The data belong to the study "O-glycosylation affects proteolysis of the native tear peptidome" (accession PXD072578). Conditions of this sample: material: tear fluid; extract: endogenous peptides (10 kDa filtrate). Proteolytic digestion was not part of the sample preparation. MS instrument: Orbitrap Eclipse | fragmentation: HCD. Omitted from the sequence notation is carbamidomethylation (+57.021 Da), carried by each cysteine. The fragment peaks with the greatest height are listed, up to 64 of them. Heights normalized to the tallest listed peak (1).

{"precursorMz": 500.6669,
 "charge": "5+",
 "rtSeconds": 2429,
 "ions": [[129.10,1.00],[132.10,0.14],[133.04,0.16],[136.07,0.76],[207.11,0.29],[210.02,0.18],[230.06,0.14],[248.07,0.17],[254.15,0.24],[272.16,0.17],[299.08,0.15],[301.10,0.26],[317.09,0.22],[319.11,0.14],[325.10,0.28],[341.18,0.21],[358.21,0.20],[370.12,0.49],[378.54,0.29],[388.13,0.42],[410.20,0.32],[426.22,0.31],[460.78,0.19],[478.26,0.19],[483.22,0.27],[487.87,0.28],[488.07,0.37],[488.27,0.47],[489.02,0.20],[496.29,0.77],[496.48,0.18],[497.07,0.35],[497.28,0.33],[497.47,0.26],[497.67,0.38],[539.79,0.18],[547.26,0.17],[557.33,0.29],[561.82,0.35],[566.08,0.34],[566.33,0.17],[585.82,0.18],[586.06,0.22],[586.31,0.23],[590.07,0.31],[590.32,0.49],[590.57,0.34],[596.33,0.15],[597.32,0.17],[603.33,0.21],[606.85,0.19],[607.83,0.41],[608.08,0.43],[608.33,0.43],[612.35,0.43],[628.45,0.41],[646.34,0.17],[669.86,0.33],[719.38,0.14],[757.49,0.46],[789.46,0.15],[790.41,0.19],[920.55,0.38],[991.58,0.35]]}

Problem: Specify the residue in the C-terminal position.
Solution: That is leucine or isoleucine (L/I).

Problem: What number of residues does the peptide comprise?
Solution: The peptide is 21 residues long.

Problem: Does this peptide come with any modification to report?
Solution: Yes, it carries oxidation on M4.

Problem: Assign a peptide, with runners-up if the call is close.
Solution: {"AAKM(ox)EVKKCVDTMAYEKRVLI": 0.99}

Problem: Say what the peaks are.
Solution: 132.10: y1, 133.04: imm C(cam), 136.07: imm Y, 254.15: b3-NH3, 426.22: b11 3+, 460.78: y7 2+, 487.87: precursor-CH4SO 5+, 488.07: precursor-CH4SO 5+ 13C, 488.27: precursor-CH4SO 5+ 13C2, 496.29: y8 2+, 497.07: precursor-H2O 5+, 547.26: b5, 561.82: y9 2+, 603.33: y10-H2O 2+, 612.35: y10 2+, 628.45: y5, 669.86: y11 2+, 719.38: y12 2+, 757.49: y6, 790.41: y13-H2O 2+, 920.55: y7, 991.58: y8

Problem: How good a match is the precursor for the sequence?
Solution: Using the theoretical m/z of 500.6685, one obtains an error of -3.1 ppm.

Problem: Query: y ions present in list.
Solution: y1, y5, y6, y7, y8, y9, y10, y11 and y12.

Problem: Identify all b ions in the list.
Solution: b5 and b11.